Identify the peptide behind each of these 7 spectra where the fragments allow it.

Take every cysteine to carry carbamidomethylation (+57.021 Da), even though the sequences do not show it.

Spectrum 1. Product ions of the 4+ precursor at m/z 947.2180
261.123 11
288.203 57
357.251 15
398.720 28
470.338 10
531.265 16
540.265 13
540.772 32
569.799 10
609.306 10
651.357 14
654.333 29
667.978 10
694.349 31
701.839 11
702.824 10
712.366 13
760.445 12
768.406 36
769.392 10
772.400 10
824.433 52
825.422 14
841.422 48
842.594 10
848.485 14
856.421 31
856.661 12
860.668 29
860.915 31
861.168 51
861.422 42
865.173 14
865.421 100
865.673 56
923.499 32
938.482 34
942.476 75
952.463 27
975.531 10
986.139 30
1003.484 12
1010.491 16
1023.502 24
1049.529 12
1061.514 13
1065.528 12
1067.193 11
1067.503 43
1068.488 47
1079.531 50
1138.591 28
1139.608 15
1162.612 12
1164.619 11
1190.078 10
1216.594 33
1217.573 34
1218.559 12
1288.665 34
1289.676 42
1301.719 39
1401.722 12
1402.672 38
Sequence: TLKYPIEHGIVTNWDDMEKIWHHTFYNELR (90%)
Modified residues: none | Calculated mass: 3784.8460 Da
Fragment assignments: 288.203 y2 | 531.265 y8-H2O^2+ | 540.265 y8^2+ | 694.349 y5 | 701.839 y10^2+ | 841.422 y6 | 942.476 y7 | 952.463 y14^2+ | 1061.514 y8-H2O | 1067.503 y16^2+ | 1079.531 y8 | 1216.594 y9 | 1217.573 y18^2+ | 1402.672 y10

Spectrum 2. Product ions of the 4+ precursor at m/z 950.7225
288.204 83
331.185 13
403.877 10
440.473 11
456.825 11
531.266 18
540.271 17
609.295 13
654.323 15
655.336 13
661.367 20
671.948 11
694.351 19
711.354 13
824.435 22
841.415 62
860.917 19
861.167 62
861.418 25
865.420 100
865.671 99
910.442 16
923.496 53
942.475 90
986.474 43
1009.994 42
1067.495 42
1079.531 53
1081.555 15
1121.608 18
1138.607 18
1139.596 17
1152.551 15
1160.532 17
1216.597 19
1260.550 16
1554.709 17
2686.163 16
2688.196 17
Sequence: TLKYPIEHGIITNWDDMEKIWHHTFYNELR (90%)
Modified residues: none | Calculated mass: 3798.8617 Da
Fragment assignments: 288.204 y2 | 531.266 y8-H2O^2+ | 540.271 y8^2+ | 694.351 y5 | 841.415 y6 | 942.475 y7 | 1009.994 y15^2+ | 1067.495 y16^2+ | 1079.531 y8 | 1160.532 y17^2+ | 1216.597 y9

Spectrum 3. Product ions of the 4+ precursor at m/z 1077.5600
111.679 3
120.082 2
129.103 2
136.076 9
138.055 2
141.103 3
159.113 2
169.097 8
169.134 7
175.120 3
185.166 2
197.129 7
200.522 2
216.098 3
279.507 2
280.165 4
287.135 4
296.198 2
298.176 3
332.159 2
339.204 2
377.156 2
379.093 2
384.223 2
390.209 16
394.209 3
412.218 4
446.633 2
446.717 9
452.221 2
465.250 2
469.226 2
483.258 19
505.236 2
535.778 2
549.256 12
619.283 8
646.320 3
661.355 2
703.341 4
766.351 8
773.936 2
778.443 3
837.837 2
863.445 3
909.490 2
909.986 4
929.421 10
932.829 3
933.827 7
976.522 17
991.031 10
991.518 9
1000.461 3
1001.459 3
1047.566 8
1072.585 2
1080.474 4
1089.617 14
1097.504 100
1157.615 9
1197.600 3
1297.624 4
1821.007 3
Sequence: EEISSMVLTKLKETAEAFLGHPVTNAVITVPAYFNDSQR picked at isotope +1 (85%); alternatively other (15%)
Modified residues: none | Calculated mass: 4305.1991 Da | Taxon: Homo sapiens
Fragment assignments: 120.082 F immonium | 136.076 Y immonium | 141.103 internal PA-CO | 169.097 internal PA | 169.134 internal PV-CO | 175.120 y1 | 197.129 internal PV | 216.098 internal TN | 280.165 internal PVT-H2O | 287.135 internal TNA | 298.176 internal PVT | 332.159 internal PAY | 390.209 y3 | 412.218 internal PVTN | 483.258 internal PVTNA | 505.236 y4 | 549.256 y9^2+ | 619.283 y5 | 766.351 y6 | 929.421 y7 | 1000.461 y8 | 1001.459 y8 isotope | 1080.474 y9-NH3 | 1097.504 y9 | 1297.624 y11

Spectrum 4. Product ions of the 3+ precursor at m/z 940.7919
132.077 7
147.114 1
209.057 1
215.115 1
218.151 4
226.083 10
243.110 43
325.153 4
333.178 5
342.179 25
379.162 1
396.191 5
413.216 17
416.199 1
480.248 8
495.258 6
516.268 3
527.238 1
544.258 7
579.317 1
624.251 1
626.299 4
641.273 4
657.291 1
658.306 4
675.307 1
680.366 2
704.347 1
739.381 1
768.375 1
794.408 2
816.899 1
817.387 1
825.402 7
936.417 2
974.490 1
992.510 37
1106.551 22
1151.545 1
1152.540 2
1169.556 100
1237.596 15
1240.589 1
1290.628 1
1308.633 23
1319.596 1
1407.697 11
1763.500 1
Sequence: DTERLIGDAAKNQVAMNPTNTVFDAK picked at isotope +1 (55%); alternatively DTERLIGDAAKN[+0.9840]QVAMNPTNTVFDAK (25%); alternatively DTERLIGDAAKNQ[+0.9840]VAMNPTNTVFDAK (10%)
Taxon: Homo sapiens
Fragment assignments (best match): 147.114 y1 | 218.151 y2 | 333.178 y3 | 342.179 internal NQV | 413.216 internal NQVA | 416.199 internal VAMN | 480.248 y4 | 579.317 y5 | 680.366 y6 | 704.347 y13^2+ | 794.408 y7 | 816.899 y15-NH3^2+ | 825.402 y15^2+ | 992.510 y9 | 1106.551 y10 | 1237.596 y11 | 1290.628 y12-H2O | 1308.633 y12 | 1407.697 y13

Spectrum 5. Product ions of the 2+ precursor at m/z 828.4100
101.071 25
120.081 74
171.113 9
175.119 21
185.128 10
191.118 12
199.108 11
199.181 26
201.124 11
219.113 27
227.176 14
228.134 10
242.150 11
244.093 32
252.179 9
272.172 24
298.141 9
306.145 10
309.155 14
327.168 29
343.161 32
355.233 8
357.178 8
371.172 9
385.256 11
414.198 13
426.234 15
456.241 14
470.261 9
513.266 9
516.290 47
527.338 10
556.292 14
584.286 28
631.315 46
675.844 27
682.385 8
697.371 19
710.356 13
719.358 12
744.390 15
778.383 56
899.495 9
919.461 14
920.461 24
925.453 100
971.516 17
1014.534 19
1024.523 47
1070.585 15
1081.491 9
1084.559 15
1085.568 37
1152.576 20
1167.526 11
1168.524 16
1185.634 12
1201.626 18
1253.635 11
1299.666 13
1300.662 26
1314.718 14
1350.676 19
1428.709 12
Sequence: FASPTQVFFN[+0.9840]GANVR (99%)
Modified residues: deamidation on N10 | Calculated mass: 1654.8104 Da | Taxon: Homo sapiens
Fragment assignments: 101.071 Q immonium | 120.081 F immonium | 171.113 internal PT-CO | 175.119 y1 | 191.118 a2 | 199.108 internal PT | 219.113 b2 | 228.134 internal QV | 244.093 internal N[+0.9840]GA | 306.145 b3 | 309.155 internal PTQ-H2O | 327.168 internal PTQ | 357.178 internal ASPT | 414.198 internal SPTQ | 426.234 internal PTQV | 516.290 y5 | 631.315 y6 | 675.844 y12^2+ | 710.356 y13-H2O^2+ | 719.358 y13^2+ | 778.383 y7 | 925.453 y8 | 1024.523 y9 | 1152.576 y10 | 1253.635 y11 | 1350.676 y12

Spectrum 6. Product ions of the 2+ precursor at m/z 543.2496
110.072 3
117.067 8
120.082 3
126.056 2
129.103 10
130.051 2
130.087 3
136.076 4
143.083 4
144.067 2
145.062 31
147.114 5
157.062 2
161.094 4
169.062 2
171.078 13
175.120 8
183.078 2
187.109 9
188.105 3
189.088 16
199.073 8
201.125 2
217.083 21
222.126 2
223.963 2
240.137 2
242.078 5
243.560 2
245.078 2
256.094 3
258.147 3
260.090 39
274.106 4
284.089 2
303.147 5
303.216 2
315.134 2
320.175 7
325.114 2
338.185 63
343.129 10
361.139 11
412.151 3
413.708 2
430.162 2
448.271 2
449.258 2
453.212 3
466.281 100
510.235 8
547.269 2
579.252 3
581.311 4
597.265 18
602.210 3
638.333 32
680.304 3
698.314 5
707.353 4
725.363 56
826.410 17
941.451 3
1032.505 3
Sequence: SGDTSGDYRK (99%)
Modified residues: none | Calculated mass: 1084.4785 Da | Taxon: Homo sapiens
Fragment assignments: 117.067 a2 | 129.103 y1-H2O | 130.087 y1-NH3 | 136.076 Y immonium | 145.062 b2 | 147.114 y1 | 161.094 internal TS-CO | 171.078 internal TS-H2O | 189.088 internal TS | 199.073 internal DT-H2O | 217.083 internal DT | 242.078 b3-H2O | 256.094 internal GDT-H2O | 260.090 b3 | 274.106 internal GDT | 303.216 y2 | 320.175 internal YR | 343.129 b4-H2O | 361.139 b4 | 413.708 y7^2+ | 430.162 b5-H2O | 448.271 y3-H2O | 449.258 y3-NH3 | 466.281 y3 | 581.311 y4 | 602.210 b7-H2O | 638.333 y5 | 707.353 y6-H2O | 725.363 y6 | 826.410 y7 | 941.451 y8

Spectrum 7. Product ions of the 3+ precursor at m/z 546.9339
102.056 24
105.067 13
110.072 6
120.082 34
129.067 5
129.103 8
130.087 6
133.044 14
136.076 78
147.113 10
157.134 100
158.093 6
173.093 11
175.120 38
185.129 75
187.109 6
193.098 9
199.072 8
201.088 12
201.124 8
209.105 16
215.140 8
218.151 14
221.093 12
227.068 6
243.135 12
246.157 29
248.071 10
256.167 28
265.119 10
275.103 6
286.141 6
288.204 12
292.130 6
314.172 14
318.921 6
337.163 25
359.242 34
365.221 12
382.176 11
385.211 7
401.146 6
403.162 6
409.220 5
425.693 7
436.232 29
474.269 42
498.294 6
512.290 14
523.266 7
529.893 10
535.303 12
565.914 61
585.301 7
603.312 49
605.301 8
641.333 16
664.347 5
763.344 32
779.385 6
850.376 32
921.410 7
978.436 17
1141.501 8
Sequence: ALALEYGASCEDIAR (99%)
Modified residues: only the fixed ones | Calculated mass: 1637.7719 Da | Taxon: Homo sapiens
Fragment assignments: 102.056 E immonium | 129.067 internal GA | 133.044 C(cam) immonium | 136.076 Y immonium | 157.134 a2 | 158.093 y1-NH3 | 175.120 y1 | 185.129 b2 | 193.098 internal YG-CO | 215.140 internal LE-CO | 221.093 internal YG | 243.135 internal LE | 246.157 y2 | 248.071 internal SC | 256.167 b3 | 292.130 internal YGA | 314.172 internal ALE | 359.242 y3 | 382.176 y6^2+ | 425.693 y7^2+ | 474.269 y4 | 498.294 b5 | 585.301 y5-H2O | 603.312 y5 | 763.344 y6 | 850.376 y7 | 921.410 y8 | 978.436 y9 | 1141.501 y10

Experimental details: The sample derives from Homo sapiens. Fragment ions were generated by HCD.